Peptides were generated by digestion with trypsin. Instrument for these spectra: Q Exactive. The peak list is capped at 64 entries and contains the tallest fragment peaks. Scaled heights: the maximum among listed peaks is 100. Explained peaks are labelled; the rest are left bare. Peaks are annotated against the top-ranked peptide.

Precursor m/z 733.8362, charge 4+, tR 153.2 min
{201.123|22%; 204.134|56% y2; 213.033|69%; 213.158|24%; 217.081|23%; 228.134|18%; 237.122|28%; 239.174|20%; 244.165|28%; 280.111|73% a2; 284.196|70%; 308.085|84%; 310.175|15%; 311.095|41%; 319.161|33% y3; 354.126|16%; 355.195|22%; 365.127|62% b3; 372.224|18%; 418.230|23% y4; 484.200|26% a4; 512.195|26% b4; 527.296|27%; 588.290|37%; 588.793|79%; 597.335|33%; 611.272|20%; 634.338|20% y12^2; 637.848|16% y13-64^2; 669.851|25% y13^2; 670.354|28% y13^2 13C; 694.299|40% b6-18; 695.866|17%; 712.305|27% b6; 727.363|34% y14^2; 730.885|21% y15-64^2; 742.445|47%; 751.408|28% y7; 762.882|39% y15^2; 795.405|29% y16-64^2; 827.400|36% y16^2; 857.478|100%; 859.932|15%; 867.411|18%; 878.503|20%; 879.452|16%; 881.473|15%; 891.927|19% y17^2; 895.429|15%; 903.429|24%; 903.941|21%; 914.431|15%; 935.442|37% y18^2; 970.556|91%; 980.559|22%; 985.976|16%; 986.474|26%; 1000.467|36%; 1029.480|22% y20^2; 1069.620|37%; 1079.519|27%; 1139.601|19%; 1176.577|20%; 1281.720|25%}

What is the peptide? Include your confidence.
C[Carbamidomethyl]FGFVTYSTSEEADAAM[Oxidation]AARPHVVDGK (99%)

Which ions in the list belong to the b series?
b3, b4 and b6.

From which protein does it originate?
Heterogeneous nuclear ribonucleoprotein A0b isoform X1 (hnrnpa0b, A0AC58H5Q9), residues 50 to 76.

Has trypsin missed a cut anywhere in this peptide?
Count: 0.